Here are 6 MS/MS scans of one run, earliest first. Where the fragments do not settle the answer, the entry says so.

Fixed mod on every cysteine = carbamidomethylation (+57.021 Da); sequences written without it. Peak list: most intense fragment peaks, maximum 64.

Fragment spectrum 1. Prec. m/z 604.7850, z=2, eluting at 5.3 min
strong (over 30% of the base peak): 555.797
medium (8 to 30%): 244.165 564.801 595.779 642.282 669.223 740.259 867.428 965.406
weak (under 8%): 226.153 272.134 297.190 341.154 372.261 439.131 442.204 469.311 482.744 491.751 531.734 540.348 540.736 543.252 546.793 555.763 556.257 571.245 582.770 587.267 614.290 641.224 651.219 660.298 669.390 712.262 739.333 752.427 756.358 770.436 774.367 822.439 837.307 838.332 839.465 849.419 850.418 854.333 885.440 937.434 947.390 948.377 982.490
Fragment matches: 244.165 y2, 372.261 y3, 469.311 y4, 540.348 y5, 669.390 y6, 770.436 y7, 937.434 y8, 272.134 b2, 439.131 b3, 669.223 b5, 740.259 b6, 837.307 b7, 965.406 b8, 531.734 b9 2+, 226.153 y2-H2O, 752.427 y7-H2O, 839.465 y8-H3PO4, 341.154 b3-H3PO4, 442.204 b4-H3PO4, 571.245 b5-H3PO4, 642.282 b6-H3PO4, 739.333 b7-H3PO4, 867.428 b8-H3PO4, 947.390 b8-H2O, 948.377 b8-NH3, 482.744 b9-H3PO4 2+, 641.224 a5, 712.262 a6, 555.797 precursor-H3PO4 2+, 595.779 precursor-H2O 2+, 297.190 APK internal
Top candidate: RDS(+79.97)TEAPKPK, probability 98%
Intensity explained: 81%
Protein: Integrator complex subunit 1 (INTS1, Q8N201)

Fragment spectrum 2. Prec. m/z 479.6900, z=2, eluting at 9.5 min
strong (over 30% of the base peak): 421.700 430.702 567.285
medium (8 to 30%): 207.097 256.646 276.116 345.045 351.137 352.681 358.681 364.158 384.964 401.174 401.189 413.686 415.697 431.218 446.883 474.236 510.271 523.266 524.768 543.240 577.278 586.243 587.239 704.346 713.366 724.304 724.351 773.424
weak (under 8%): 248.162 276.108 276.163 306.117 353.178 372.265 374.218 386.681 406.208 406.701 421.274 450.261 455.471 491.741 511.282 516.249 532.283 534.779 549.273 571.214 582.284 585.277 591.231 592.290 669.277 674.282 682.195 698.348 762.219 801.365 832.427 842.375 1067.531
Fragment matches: 276.163 y2, 510.271 y4, 567.285 y5, 704.346 y6, 352.681 y6 2+, 406.208 y3-NH3, 549.273 y5-H2O, 351.137 b4-H3PO4, 430.702 precursor-H3PO4 2+
Top candidate: SS(+79.97)HGSFTR, probability 50% or S(+79.97)SHGSFTR, probability 50%
The peaks do not settle the modification site.
Protein: Rho guanine nucleotide exchange factor 17 (ARHGEF17, Q96PE2)

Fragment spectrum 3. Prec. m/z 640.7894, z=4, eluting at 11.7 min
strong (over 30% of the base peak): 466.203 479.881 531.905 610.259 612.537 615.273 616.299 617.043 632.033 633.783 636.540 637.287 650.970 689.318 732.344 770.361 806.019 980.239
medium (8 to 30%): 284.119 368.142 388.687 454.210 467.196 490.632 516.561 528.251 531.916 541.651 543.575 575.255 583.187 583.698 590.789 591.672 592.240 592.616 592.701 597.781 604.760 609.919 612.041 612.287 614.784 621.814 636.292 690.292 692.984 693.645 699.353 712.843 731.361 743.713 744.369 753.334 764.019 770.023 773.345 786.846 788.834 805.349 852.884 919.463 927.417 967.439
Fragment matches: 528.251 y9 2+, 731.361 y13 2+, 543.575 y14 3+, 927.417 y16 2+, 650.970 y17 3+, 770.023 y21 3+, 466.203 b4, 610.259 b6, 753.334 b14 2+, 805.349 b22 3+, 967.439 y17-NH3 2+, 592.240 b6-H2O, 690.292 b7-NH3, 616.299 precursor-H3PO4 4+, 636.292 precursor-H2O 4+, 636.540 precursor-NH3 4+, 770.361 y21 3+ iso1
Top candidate: DHNVGSPPKS(+79.97)PTHASPQHTQTEK, probability 60% or DHNVGS(+79.97)PPKSPTHASPQHTQTEK, probability 15% or DHNVGSPPKSPTHAS(+79.97)PQHTQTEK, probability 10%
The peaks do not settle the modification site.

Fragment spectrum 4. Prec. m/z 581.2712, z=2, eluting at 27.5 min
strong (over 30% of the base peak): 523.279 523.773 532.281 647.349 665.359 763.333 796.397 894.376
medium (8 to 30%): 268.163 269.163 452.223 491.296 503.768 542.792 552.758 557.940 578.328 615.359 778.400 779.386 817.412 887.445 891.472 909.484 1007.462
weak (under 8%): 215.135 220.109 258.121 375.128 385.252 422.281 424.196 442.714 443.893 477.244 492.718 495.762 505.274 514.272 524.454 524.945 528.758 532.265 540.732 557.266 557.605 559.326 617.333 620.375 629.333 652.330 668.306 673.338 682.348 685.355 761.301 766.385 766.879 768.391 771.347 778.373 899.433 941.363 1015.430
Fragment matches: 422.281 y3, 763.333 y6, 894.376 y7, 1007.462 y8, 552.758 y9 2+, 268.163 b3, 1015.430 b9, 491.296 y4-H3PO4, 578.328 y5-H3PO4, 665.359 y6-H3PO4, 796.397 y7-H3PO4, 909.484 y8-H3PO4, 503.768 y9-H3PO4 2+, 532.281 precursor-H3PO4 2+
Top candidate: GPLMSSS(+79.97)FKK, probability 85% or GPLMSS(+79.97)SFKK, probability 10%
The peaks do not settle the modification site.
Intensity explained: 50%

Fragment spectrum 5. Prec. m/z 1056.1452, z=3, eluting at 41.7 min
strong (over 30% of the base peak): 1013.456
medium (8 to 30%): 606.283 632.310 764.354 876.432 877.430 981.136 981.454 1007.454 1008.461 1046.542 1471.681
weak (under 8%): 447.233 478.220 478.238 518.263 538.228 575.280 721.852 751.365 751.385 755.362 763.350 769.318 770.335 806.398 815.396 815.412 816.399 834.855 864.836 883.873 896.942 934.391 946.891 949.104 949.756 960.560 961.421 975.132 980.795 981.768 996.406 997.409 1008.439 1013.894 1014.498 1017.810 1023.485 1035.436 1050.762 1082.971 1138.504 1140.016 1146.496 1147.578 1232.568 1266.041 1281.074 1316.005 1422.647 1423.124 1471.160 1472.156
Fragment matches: 447.233 y5, 518.263 y6, 575.280 y7, 632.310 y8, 763.350 y9, 876.432 y10, 1046.542 y12, 1147.578 y13, 751.365 y16 2+, 815.412 y17 2+, 1035.436 y21 2+, 1232.568 y25 2+, 1281.074 y26 2+, 1422.647 y29 2+, 1471.160 y30 2+, 1013.456 y31 3+, 606.283 b7, 769.318 b16 2+, 806.398 y17-H2O 2+, 1138.504 y23-H2O 2+, 961.421 b20-H3PO4 2+, 1023.485 precursor-H3PO4 3+, 877.430 y10 iso1
Top candidate: GAPPPGEPGLSHS(+79.97)GSEQPEQTGLLMGGASGGAR, probability 30% or GAPPPGEPGLS(+79.97)HSGSEQPEQTGLLMGGASGGAR, probability 30% or GAPPPGEPGLSHSGS(+79.97)EQPEQTGLLMGGASGGAR, probability 25%
The peaks do not settle the modification site.
Protein: Basal cell adhesion molecule (BCAM, P50895)

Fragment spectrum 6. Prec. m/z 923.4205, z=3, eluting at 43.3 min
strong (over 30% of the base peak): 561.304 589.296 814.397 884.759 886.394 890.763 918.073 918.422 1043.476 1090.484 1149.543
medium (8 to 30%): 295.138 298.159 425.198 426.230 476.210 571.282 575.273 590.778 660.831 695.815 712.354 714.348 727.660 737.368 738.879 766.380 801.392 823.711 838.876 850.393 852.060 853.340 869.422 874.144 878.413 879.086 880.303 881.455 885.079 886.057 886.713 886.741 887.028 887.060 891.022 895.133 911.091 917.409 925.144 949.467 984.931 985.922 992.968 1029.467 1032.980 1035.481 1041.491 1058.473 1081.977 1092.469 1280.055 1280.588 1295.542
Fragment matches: 712.354 y6, 425.198 y7 2+, 1149.543 y11, 575.273 y11 2+, 737.368 y15 2+, 814.397 y17 2+, 984.931 y20 2+, 1090.484 y22 2+, 426.230 b4, 589.296 b5, 1295.542 b12, 992.968 y21-H3PO4 2+, 1041.491 y22-H3PO4 2+, 1081.977 y22-NH3 2+, 571.282 b5-H2O, 869.422 b8-H2O, 1043.476 b10-H3PO4, 561.304 a5, 890.763 precursor-H3PO4 3+, 917.409 precursor-H2O 3+, 476.210 PNTY internal
Top candidate: LPNTYPNSSS(+79.97)PGPGGLGGSVHYATMAR, probability 50% or LPNTYPNS(+79.97)SSPGPGGLGGSVHYATMAR, probability 20% or LPNTYPNSS(+79.97)SPGPGGLGGSVHYATMAR, probability 15%
The peaks do not settle the modification site.
Protein: Dedicator of cytokinesis protein 7 (DOCK7, Q96N67)

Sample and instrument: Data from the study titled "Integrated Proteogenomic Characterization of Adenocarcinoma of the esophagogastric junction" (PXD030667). The material is from Homo sapiens. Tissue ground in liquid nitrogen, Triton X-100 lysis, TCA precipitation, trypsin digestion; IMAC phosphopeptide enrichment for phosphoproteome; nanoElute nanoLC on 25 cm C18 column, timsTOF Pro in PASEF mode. The digest was prepared with trypsin.